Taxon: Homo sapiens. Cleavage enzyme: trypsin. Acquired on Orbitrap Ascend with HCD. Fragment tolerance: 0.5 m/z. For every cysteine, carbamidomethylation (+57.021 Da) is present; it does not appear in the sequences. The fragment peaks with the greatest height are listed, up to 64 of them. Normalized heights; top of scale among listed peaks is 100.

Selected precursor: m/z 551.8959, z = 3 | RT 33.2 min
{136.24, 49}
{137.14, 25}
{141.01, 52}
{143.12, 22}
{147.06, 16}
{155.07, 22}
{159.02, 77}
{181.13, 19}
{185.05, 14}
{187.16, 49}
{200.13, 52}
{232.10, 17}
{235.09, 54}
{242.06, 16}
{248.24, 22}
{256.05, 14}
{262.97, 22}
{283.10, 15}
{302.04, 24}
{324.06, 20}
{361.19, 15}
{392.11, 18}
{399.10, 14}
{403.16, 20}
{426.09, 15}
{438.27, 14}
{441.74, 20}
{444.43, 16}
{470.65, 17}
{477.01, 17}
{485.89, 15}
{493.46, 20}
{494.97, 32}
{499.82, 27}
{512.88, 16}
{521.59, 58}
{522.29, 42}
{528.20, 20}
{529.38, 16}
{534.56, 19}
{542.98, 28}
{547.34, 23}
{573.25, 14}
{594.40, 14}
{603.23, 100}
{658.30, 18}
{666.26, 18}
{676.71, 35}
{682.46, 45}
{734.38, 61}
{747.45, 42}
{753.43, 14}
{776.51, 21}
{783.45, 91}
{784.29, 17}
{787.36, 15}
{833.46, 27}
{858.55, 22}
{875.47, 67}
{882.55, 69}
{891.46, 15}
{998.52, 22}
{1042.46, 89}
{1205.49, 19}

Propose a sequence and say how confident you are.
GEDFYCVTCHETK[+8.0142] (almost certain, 99%)

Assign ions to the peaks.
mz,ion
136.24,immonium Y
155.07,y1
159.02,a2
187.16,b2
256.05,y2 or y6-H2O+++
302.04,b3
392.11,y6++
441.74,y7++
521.59,y8++
522.29,y4
594.40,b5-H2O or y9-H2O++
603.23,y9++
676.71,y10++
682.46,y5
734.38,y11++
783.45,y6
784.29,y6 iso1
882.55,y7
1042.46,y8
1205.49,y9

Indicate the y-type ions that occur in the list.
y1, y4, y5, y6, y7, y8, y9, y10 and y11.

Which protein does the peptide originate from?
Four and a half LIM domains protein 1 (FHL1, Q13642), residues 145 to 157.

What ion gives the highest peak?
That peak, m/z 603.23, is y9++: the last 9 residues (YCVTCHETK), charge 2+.